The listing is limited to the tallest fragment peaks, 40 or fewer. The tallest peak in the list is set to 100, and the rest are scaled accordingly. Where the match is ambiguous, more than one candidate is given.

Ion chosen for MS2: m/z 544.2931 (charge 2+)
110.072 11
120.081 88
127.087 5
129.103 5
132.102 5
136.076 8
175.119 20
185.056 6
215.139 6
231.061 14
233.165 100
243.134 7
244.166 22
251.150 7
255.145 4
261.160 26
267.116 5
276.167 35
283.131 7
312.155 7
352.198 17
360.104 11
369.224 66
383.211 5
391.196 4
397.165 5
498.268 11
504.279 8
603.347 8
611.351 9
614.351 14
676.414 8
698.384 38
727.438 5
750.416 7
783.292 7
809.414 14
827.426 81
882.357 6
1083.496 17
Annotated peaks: [(120.081, "Imm-F"), (175.119, "y1"), (215.139, "internal IE-CO"), (233.165, "a2"), (243.134, "internal IE"), (255.145, "y2-NH3"), (261.160, "b2"), (352.198, "y3-NH3"), (369.224, "y3"), (498.268, "y4"), (611.351, "y5"), (698.384, "y6"), (809.414, "y7-H2O"), (827.426, "y7")]
Best match: FIESLEPPR
Chance of being right: 80%
Alternatives: FLESLEPPR, 15%

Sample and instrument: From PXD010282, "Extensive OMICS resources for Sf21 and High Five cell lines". Organisms in this study: Spodoptera frugiperda and Trichoplusia ni. Sample conditions: strain: Sf21; material: cells; extract: tryptic peptides, high pH reversed-phase prefractionated; method: MaxQuant Andromeda peak list, HCD FTMS. The proteins were cleaved with trypsin. Processing: isotope clusters collapsed and converted to charge 1; other peaks left as measured.